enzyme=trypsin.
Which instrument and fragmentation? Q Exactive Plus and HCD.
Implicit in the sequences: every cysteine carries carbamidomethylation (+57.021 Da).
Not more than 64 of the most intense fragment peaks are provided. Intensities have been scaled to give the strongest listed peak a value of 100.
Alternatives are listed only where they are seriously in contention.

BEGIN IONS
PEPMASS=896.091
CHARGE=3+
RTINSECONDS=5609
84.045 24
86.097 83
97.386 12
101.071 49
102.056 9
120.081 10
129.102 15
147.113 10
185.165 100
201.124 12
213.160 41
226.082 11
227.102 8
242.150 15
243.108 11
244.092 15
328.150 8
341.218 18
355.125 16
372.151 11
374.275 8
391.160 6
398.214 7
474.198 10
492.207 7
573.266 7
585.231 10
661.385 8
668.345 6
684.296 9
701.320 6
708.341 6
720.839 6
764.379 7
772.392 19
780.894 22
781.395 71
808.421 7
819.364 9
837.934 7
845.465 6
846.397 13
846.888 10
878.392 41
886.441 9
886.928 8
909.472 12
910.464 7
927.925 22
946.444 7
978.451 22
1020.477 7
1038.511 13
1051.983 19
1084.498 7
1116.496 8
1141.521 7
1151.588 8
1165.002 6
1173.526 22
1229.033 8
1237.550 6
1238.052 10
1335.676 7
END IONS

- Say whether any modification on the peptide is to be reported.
  Yes, the peptide is modified: oxidation on M17.

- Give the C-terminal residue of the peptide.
  Lysine (K).

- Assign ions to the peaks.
  a2 (185.165); imm L/I (86.097); imm Q (101.071); y15^2 (878.392); b2 (213.160); imm E-18 (84.045); y17^2 (978.451); y16^2 (927.925); y20^2 (1173.526); y18^2 (1051.983); b3 (341.218); y1-18 (129.102); int. IQ (242.150); int. NE (244.092); y9 (1038.511); y15-64^2 (846.397); y8 (909.472); int. TV (201.124); int. QN (243.108); int. NE-18 (226.082); int. QNE (372.151); y21^2 13C (1238.052); y1 (147.113); imm F (120.081); imm E (102.056); y10 (1151.588); y6 (661.385); y3 (374.275); y19^2 (1116.496); y21-17^2 (1229.033); int. NEFT (492.207); y17-64^2 (946.444); y19-64^2 (1084.498); y20-64^2 (1141.521); y7 (808.421); y12^2 (720.839); int. NEF (391.160); y20-17^2 (1165.002); y8-64 (845.465); y21^2 (1237.550)

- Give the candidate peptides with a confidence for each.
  {"VIQNEFTVGEECELETM(+15.99)TGEKVK": 0.99}

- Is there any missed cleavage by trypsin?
  Missed cleavages: 1; C-terminal to K21.